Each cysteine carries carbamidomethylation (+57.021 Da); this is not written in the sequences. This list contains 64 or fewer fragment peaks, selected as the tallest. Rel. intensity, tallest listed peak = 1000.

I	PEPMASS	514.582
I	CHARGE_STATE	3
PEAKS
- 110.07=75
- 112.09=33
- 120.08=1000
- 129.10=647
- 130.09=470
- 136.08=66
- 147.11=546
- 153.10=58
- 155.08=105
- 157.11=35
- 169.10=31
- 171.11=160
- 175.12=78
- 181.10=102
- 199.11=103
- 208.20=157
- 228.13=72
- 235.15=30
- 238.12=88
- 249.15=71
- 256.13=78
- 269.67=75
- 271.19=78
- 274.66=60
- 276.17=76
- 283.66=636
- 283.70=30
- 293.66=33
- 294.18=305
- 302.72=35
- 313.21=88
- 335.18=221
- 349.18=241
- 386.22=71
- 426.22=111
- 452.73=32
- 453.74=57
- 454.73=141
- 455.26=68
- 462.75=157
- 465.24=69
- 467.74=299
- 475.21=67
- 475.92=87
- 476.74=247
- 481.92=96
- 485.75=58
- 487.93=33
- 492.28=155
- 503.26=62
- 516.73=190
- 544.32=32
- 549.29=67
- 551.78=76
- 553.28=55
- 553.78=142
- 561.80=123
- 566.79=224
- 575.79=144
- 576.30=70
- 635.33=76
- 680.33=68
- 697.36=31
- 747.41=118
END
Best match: RRPSS(ph)MPGTPTFK
How sure: 0.80
Other contenders: RRPS(ph)SMPGTPTFK - 0.15
The doubt is over which residue is modified.
Organism: Neurospora crassa; Precursor neutral mass: 1540.724 Da
Identified fragments (first sequence): imm R-NH3 = 112.09, imm F = 120.08, y1-H2O = 129.10, y1-NH3 = 130.09, y1 = 147.11, PG internal = 155.08, b2^2 = 157.11, TP-CO internal = 171.11, TP-H2O internal = 181.10, TP internal = 199.11, PGT-H2O internal = 238.12, b4^2 = 249.15, PGT internal = 256.13, y2-H2O = 276.17, b5-H3PO4^2 = 283.66, y2 = 294.18, b2 = 313.21, b6-H3PO4^2 = 349.18, b8-H3PO4^2 = 426.22, b8^2 = 475.21, b9-H3PO4^2 = 476.74, prec-H3PO4^3 = 481.92, y4 = 492.28, b9-H2O^2 = 516.73, b11-H3PO4^2 = 575.79, y5-NH3 = 576.30, b6-H3PO4 = 697.36, y7 = 747.41

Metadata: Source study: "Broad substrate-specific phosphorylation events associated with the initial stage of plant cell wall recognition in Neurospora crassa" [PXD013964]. Organism(s): Neurospora crassa. Conditions of this sample: strain: FGSC 2489; genotype: wild type; medium: Vogel's salts, pre-grown on 2% sucrose; treatment: cellobiose; dose: 0.5%; time: 2 minute; extract: IMAC phosphopeptide enrichment. Protein cleavage by trypsin. Measured on Q Exactive.